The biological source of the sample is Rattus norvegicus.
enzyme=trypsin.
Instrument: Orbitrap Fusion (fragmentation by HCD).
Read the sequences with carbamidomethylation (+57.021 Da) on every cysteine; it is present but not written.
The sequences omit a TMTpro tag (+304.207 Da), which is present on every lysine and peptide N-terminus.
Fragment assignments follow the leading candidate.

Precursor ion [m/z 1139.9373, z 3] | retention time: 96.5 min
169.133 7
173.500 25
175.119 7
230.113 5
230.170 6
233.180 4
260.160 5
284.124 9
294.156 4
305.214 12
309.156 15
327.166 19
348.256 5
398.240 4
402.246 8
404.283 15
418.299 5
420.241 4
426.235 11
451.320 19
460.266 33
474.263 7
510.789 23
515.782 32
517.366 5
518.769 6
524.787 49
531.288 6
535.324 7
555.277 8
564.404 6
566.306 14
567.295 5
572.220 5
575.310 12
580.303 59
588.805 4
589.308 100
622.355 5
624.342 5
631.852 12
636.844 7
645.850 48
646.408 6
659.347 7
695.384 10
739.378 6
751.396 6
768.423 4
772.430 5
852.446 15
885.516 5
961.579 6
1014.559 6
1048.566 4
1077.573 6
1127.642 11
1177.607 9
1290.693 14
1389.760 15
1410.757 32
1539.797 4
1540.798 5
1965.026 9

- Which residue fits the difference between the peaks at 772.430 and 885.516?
  Subtraction gives 113.086, which matches the residue mass of leucine or isoleucine (L/I) (113.084).

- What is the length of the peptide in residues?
  It has 27 residues.

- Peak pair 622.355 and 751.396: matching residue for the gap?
  The observed gap, 129.041, agrees with the residue mass of glutamate (E), 129.043.

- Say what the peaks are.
  175.119: y1 +R, 402.246: y3 +LN, 531.288: y4 +E, 659.347: y5 +Q, 772.430: y6 +L, 885.516: y7 +L, 1014.559: y8 +E, 1127.642: y9 +L, 1410.757: y12 +PAD, 1539.797: y13 +E, 1965.026: y17, 404.283: b1 +V, 535.324: b2 +M, 622.355: b3 +S, 751.396: b4 +E, 1048.566: b7-CH4SO, 1177.607: b8-CH4SO, 1290.693: b9-CH4SO, 1389.760: b10-CH4SO, 305.214: intact tag, 1540.798: y13 iso1

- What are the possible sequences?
  VMSEM[+15.9949]LTELVPTQVEPADLELLQELNR (0.90)

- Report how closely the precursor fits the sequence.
  Compared with the calculated m/z (1139.9321), the error amounts to +4.6 ppm.

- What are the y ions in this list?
  y1, y3, y4, y5, y6, y7, y8, y9, y12, y13 and y17.

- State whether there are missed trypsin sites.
  None present.